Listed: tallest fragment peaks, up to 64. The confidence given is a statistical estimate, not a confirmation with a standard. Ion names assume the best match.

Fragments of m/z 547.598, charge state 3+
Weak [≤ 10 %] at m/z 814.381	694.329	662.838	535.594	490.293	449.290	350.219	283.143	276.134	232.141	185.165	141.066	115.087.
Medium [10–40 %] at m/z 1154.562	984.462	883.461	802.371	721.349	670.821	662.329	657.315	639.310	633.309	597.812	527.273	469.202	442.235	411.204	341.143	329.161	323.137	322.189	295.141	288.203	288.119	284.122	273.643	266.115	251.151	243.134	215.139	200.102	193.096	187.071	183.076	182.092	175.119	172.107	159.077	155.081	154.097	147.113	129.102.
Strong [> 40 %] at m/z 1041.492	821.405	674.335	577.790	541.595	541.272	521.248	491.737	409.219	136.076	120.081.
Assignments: 120.081 is F immonium | 136.076 is Y immonium | 141.066 is int(TG-H2O) | 159.077 is int(TG) | 172.107 is a2 | 175.119 is y1 | 182.092 is b2-H2O | 183.076 is b2-NH3 | 187.071 is int(GE) | 200.102 is b2 | 215.139 is int(EL-CO) | 243.134 is int(EL) | 273.643 is y4^2+ | 276.134 is int(FQ) | 283.143 is b3-H2O | 284.122 is b3-NH3 | 288.119 is int(TGE) | 322.189 is y2 | 329.161 is y5-NH3^2+ | 341.143 is b4-NH3 | 409.219 is y3 | 411.204 is y6^2+ | 469.202 is b5-H2O | 521.248 is y8^2+ | 541.595 is prec-H2O^3+ | 577.790 is y9^2+ | 633.309 is y10-H2O^2+ | 639.310 is b7-H2O | 657.315 is b7 | 670.821 is y11^2+ | 674.335 is y5 | 721.349 is y12^2+ | 802.371 is b8-H2O | 821.405 is y6 | 984.462 is y7 | 1041.492 is y8 | 1154.562 is y9
Possible identities:
1. QATGELGYFQHSFR, 99%
Elemental formula: C74H105N21O22; Theoretical neutral mass: 1639.7743 Da; Share of listed intensity explained: 70%; Cleavages seen: 11 of 13; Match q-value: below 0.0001; Protein match: Formamidopyrimidine-DNA glycosylase (mutM, A1BAN2); Protein positions: 232-245; Species: Paracoccus denitrificans; Measured neutral mass: 1639.772 Da; Order not shown by the fragments: Q1-A2, G4-E5

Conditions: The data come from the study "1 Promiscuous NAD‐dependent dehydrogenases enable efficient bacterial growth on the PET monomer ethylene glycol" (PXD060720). Organism of origin: Paracoccus denitrificans SD1. Sample details: material: cells. Cleaved with trypsin. The peptide ions were fragmented by HCD; the mass spectrometer was Orbitrap Exploris 480.